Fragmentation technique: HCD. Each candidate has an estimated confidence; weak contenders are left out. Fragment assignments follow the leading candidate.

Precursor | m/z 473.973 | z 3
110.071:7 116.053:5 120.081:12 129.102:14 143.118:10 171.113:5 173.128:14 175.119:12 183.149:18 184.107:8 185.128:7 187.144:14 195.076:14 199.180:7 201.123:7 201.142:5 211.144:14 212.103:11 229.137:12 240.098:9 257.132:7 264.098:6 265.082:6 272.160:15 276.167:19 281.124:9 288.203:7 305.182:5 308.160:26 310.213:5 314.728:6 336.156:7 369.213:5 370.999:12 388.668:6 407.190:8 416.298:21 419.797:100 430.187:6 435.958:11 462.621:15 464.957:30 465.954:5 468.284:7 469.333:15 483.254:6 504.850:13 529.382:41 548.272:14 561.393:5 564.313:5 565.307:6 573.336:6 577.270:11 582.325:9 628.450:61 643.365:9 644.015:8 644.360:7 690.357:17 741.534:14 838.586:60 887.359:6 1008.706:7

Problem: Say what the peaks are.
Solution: y2 = 288.203, y3 = 416.298, y4 = 529.382, y5 = 628.450, y5++ = 314.728, y6 = 741.534, y7 = 838.586, y7++ = 419.797, y8++ = 469.333, y9++ = 504.850, y10++ = 561.393, y12+++ = 435.958, b2 = 212.103, b5 = 483.254, b6 = 582.325, b2-NH3 = 195.076, b3-H2O = 281.124, b6-H2O = 564.313, a2 = 184.107, internal AV-CO = 143.118, internal AV = 171.113, internal SI-CO = 173.128, internal PI-CO = 183.149, internal IA = 185.128, internal SI = 201.123, internal PI = 211.144, internal SIA = 272.160, internal VPI = 310.213, internal PSIA = 369.213, internal PSIAV = 468.284

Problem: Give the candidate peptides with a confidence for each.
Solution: NPSIAVPIVLKRL
Reliability: 0.99